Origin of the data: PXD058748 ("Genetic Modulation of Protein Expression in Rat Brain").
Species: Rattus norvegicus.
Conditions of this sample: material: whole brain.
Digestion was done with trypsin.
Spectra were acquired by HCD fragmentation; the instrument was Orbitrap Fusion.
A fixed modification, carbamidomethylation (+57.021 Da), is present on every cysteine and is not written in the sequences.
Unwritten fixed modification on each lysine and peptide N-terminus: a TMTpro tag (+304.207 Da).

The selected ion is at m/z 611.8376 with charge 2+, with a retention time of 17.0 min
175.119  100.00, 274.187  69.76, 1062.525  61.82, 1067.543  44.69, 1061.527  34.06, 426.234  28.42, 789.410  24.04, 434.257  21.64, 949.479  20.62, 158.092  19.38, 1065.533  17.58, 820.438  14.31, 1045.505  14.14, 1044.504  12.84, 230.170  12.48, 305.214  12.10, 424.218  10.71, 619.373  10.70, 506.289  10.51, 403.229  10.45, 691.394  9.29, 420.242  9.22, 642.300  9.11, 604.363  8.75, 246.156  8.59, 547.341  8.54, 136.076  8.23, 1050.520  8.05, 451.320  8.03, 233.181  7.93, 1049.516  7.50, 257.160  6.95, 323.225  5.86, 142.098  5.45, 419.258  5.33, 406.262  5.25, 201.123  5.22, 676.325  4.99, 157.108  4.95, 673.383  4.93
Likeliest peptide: ELGSEEVR
Confidence in the match: good, 90%
Not ruled out: none in contention
Modified residues: only the fixed ones | Explained intensity: 50% | Backbone bonds with an ion: 7 of 7 | Protein: Zinc finger and BTB domain-containing protein 14 (Zbtb14, F1LMU5) | Position in protein: 204-211 | Species: Rattus norvegicus | Neutral mass: 1221.661 Da | Order taken from the database: none
Marked peaks: 157.108 is y1-18; 158.092 is y1-17; 175.119 is y1; 257.160 is y2-17; 274.187 is y2; 305.214 is tag ion; 403.229 is y3; 406.262 is a1; 434.257 is b1; 547.341 is b2; 604.363 is b3; 673.383 is b4-18; 676.325 is y6; 691.394 is b4; 789.410 is y7; 820.438 is b5; 949.479 is b6